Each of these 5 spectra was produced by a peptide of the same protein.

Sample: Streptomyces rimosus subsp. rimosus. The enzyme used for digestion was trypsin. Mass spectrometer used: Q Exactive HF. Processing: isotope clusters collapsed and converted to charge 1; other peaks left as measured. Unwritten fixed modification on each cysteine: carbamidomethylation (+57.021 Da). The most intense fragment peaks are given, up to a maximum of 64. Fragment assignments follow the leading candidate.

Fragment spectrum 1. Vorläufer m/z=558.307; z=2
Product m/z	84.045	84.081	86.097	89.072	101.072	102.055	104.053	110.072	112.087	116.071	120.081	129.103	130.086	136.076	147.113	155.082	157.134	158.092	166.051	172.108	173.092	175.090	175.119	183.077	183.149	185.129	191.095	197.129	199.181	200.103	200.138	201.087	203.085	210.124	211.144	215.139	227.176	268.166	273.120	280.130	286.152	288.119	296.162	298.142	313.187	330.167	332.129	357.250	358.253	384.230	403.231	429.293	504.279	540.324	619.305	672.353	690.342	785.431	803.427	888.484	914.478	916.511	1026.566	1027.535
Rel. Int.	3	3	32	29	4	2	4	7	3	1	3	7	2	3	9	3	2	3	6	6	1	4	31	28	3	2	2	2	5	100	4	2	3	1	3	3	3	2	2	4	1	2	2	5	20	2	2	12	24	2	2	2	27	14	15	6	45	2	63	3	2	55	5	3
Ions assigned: 175.119: y(1) +R | 403.231: y(3) +LD | 504.279: y(4) +T | 619.305: y(5) +D | 690.342: y(6) +A | 803.427: y(7) +L | 916.511: y(8) +I | 200.103: b(2) +AQ | 313.187: b(3) +I | 158.092: y(1)-NH3 | 273.120: y(2)-NH3 | 1026.566: y(9)-H2O | 1027.535: y(9)-NH3 | 183.077: b(2)-NH3 | 296.162: b(3)-NH3 | 172.108: a(2) | 157.134: LA-CO internal | 185.129: LA internal | 197.129: TL-H2O internal | 199.181: IL-CO internal | 215.139: TL internal | 227.176: IL internal | 288.119: ADT internal | 330.167: DTL internal | 84.045: immonium Q-NH3 | 86.097: immonium L/I | 101.072: immonium Q | 112.087: immonium R-NH3
Peptide call: AQILADTLDR (firm, 99%)

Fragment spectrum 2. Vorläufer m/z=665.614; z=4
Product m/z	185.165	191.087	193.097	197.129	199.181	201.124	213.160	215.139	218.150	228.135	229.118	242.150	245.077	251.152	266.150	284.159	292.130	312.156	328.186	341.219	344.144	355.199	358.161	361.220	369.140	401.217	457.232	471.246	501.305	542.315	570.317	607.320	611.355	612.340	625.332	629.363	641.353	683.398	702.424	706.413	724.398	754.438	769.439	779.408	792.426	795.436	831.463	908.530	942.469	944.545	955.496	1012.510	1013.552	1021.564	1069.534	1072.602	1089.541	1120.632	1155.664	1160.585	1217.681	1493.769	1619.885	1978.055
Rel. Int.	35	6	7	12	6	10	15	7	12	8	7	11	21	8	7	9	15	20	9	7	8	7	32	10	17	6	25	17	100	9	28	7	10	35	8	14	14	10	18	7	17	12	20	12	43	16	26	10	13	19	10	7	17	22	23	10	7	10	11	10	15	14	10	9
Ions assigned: 218.150: y(2) +AK | 501.305: y(5) +PSV | 251.152: y(5)++ | 629.363: y(6) +Q | 792.426: y(7) +Y | 955.496: y(8) +Y | 1012.510: y(9) +G | 1069.534: y(10) +G | 1493.769: y(14) | 213.160: b(2) +IV | 328.186: b(3) +D | 457.232: b(4) +E | 570.317: b(5) +L | 683.398: b(6) +I | 754.438: b(7) +A | 201.124: y(2)-NH3 | 242.150: y(5)-H2O++ | 611.355: y(6)-H2O | 612.340: y(6)-NH3 | 1021.564: b(10)-NH3 | 185.165: a(2) | 197.129: PV internal | 228.135: VQ internal | 229.118: DI internal | 245.077: DE internal | 266.150: PSV-H2O internal | 284.159: PSV internal | 292.130: YQ internal | 312.156: PVD internal | 344.144: VDE internal | 355.199: PSVA internal | 358.161: DEL internal | 471.246: DELI internal
Peptide call: IVDELIAVQGKPVDIGGYYQPSVAK (firm, 99%)

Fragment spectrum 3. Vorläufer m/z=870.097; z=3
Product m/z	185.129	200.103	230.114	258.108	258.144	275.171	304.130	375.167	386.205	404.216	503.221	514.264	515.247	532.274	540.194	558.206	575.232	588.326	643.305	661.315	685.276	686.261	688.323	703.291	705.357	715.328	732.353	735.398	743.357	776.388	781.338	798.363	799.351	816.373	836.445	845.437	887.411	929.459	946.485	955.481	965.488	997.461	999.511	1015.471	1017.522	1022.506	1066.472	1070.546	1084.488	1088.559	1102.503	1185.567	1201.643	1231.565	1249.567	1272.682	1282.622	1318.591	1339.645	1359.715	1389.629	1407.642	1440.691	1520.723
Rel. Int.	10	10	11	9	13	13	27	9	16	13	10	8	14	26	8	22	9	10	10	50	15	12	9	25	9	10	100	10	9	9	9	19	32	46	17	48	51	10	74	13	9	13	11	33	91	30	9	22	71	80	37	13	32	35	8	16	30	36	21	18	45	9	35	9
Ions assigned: 275.171: y(2) +QK | 404.216: y(3) +E | 532.274: y(4) +Q | 661.315: y(5) +E | 732.353: y(6) +A | 845.437: y(7) +L | 946.485: y(8) +T | 1017.522: y(9) +A | 1088.559: y(10) +A | 1201.643: y(11) +L | 1272.682: y(12) +A | 1359.715: y(13) +S | 230.114: b(2) +QT | 575.232: b(5) +EDT | 703.291: b(6) +Q | 816.373: b(7) +L | 887.411: b(8) +A | 1015.471: b(9) +Q | 1102.503: b(10) +S | 1249.567: b(11) +F | 1407.642: b(13) +SA | 1520.723: b(14) +L | 258.144: y(2)-NH3 | 386.205: y(3)-H2O | 514.264: y(4)-H2O | 515.247: y(4)-NH3 | 643.305: y(5)-H2O | 715.328: y(6)-NH3 | 929.459: y(8)-NH3 | 999.511: y(9)-H2O | 1070.546: y(10)-H2O | 558.206: b(5)-NH3 | 685.276: b(6)-H2O | 686.261: b(6)-NH3 | 798.363: b(7)-H2O | 799.351: b(7)-NH3 | 997.461: b(9)-H2O | 1084.488: b(10)-H2O | 1231.565: b(11)-H2O | 1318.591: b(12)-H2O | 1389.629: b(13)-H2O | 185.129: LA internal | 200.103: AQ internal | 258.108: EQ internal
Peptide call: QTEDTQLAQSFSALAATLAEQEQK (firm, 99%)

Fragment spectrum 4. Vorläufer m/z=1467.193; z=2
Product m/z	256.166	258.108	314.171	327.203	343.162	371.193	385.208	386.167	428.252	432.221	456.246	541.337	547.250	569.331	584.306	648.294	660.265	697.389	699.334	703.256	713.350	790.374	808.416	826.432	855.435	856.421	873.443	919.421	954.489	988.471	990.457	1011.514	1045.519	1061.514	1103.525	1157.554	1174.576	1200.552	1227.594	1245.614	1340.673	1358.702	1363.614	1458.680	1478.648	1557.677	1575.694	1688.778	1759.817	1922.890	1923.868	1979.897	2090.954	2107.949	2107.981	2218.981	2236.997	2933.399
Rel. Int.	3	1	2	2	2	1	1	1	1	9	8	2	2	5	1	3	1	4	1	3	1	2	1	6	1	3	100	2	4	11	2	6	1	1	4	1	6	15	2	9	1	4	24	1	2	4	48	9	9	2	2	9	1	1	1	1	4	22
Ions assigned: 432.221: y(3) +QER | 547.250: y(4) +D | 648.294: y(5) +T | 873.443: y(7) +PK | 988.471: y(8) +D | 1200.552: y(10) +PD | 1363.614: y(11) +Y | 1478.648: y(12) +D | 1575.694: y(13) +P | 1688.778: y(14) +L | 1759.817: y(15) +A | 1922.890: y(16) +Y | 1979.897: y(17) +G | 990.457: y(17)++ | 2107.949: y(18) +Q | 2236.997: y(19) +E | 256.166: b(3) +AAI | 327.203: b(4) +A | 456.246: b(5) +E | 569.331: b(6) +L | 697.389: b(7) +Q | 826.432: b(8) +E | 954.489: b(9) +Q | 1011.514: b(10) +G | 1174.576: b(11) +Y | 1245.614: b(12) +A | 1358.702: b(13) +L | 855.435: y(7)-H2O | 856.421: y(7)-NH3 | 1557.677: y(13)-H2O | 2218.981: y(19)-H2O | 808.416: b(8)-H2O | 1157.554: b(11)-NH3 | 1227.594: b(12)-H2O | 428.252: a(5) | 541.337: a(6) | 1458.680: p-NH3++ | 2933.399: p | 258.108: QE internal | 314.171: IAE internal | 371.193: ELQ internal | 385.208: AIAE internal | 386.167: QEQ internal | 699.334: PKTDQE internal | 703.256: PDYPDD internal
Peptide call: AAIAELQEQGYALPDYPDDPKTDQER (firm, 99%)

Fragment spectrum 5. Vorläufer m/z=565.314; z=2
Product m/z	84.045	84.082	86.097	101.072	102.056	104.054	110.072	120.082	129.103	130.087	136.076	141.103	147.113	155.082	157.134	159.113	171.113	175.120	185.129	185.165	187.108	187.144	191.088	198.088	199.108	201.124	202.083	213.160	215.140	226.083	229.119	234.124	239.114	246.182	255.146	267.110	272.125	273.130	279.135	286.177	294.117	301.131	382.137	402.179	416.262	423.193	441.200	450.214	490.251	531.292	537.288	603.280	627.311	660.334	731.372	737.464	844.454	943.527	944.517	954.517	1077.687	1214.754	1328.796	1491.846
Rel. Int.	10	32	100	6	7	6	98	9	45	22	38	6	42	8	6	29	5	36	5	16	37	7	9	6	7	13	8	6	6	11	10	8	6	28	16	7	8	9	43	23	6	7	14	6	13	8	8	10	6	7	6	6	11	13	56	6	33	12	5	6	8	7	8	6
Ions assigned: 175.120: y(1) +R | 416.262: y(4) +GAL | 531.292: y(5) +D | 660.334: y(6) +E | 731.372: y(7) +A | 844.454: y(8) +I | 943.527: y(9) +V | 187.108: b(2) +SV | 286.177: b(3) +V | 159.113: a(2) | 84.045: immonium E-H2O | 86.097: immonium L/I | 102.056: immonium E
Peptide call: SVVIAEDGALR (firm, 99%)

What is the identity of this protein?
Isocitrate dehydrogenase [NADP] (icd2, A0ABY3ZAJ5).

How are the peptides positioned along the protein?
AAIAELQEQGYALPDYPDDPKTDQER (95-120), SVVIAEDGALR (187-197), AQILADTLDR (624-633), QTEDTQLAQSFSALAATLAEQEQK (672-695), IVDELIAVQGKPVDIGGYYQPSVAK (696-720).

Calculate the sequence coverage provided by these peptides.
96/740 residues (13%).